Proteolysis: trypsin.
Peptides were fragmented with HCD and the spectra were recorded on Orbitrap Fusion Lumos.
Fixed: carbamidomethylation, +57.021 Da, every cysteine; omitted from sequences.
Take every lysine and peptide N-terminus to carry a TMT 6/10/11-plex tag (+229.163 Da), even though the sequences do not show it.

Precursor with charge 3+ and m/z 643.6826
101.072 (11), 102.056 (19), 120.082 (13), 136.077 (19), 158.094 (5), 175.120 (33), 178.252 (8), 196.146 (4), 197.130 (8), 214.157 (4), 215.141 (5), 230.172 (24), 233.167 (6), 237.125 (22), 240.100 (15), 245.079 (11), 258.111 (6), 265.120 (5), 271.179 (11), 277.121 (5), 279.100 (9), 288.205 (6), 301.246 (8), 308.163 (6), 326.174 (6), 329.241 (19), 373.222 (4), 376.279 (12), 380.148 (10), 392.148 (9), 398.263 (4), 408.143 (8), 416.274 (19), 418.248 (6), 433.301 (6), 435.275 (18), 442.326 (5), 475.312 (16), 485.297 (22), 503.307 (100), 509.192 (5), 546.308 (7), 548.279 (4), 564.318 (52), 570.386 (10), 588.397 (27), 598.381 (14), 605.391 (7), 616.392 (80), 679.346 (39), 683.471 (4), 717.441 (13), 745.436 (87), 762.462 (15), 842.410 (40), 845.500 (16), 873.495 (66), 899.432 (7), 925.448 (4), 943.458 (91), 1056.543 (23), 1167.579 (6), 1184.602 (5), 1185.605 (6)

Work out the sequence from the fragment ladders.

With a charge of 3+, the precursor at m/z 643.6826 amounts to 1928.026 Da as a neutral molecule.

In the y series, reading runs from the C-terminus and begins at water plus a proton (19.018):
y1 175.120: +156.102 = R
y2 288.205: +113.085 = L/I
y3 435.275: +147.070 = F
y4 564.318: +129.043 = E
y5 679.346: +115.028 = D
y6 842.410: +163.064 = Y
y7 943.458: +101.048 = T
y8 1056.543: +113.085 = L/I
y9 1184.602: +128.059 = Q
Gap from the last y ion to MH+: 744.43 = a stretch of undetermined residues

Here is the b series, read from the N-terminus and starting from a proton (1.007):
b1 329.241: +328.234 = V with the terminal +229.16
b2 416.274: +87.033 = S
b3 503.307: +87.033 = S
b4 616.392: +113.085 = L/I
b5 745.436: +129.044 = E
b6 873.495: +128.059 = Q

It matches VSSIEQITYDEFIR, which is 1928.009 Da by calculation. Telling L from I takes more than these masses.

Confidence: 99%
Interpreted peaks: imm. Q 101.072 | imm. E 102.056 | imm. F 120.082 | imm. Y 136.077 | y1-17 158.094 | y1 175.120 | internal IT-18 197.130 | internal IT 215.141 | whole tag 230.172 | internal TY-28 237.125 | internal EQ-18 240.100 | internal DE 245.079 | internal EQ 258.111 | internal TY 265.120 | y2-17 271.179 | internal EF 277.121 | internal YD 279.100 | y2 288.205 | a1 301.246 | b1 329.241 | internal TYD 380.148 | internal DEF 392.148 | b2-18 398.263 | internal YDE 408.143 | b2 416.274 | y3-17 418.248 | y3 435.275 | a3 475.312 | b3-18 485.297 | b3 503.307 | internal TYDE 509.192 | y4-18 546.308 | y4 564.318 | a4 588.397 | b4-18 598.381 | b4 616.392 | y5 679.346 | a5 717.441 | b5 745.436 | y6 842.410 | a6 845.500 | b6 873.495 | y7-18 925.448 | y7 943.458 | y8 1056.543 | y9-17 1167.579 | y9 1184.602 | y9 13C 1185.605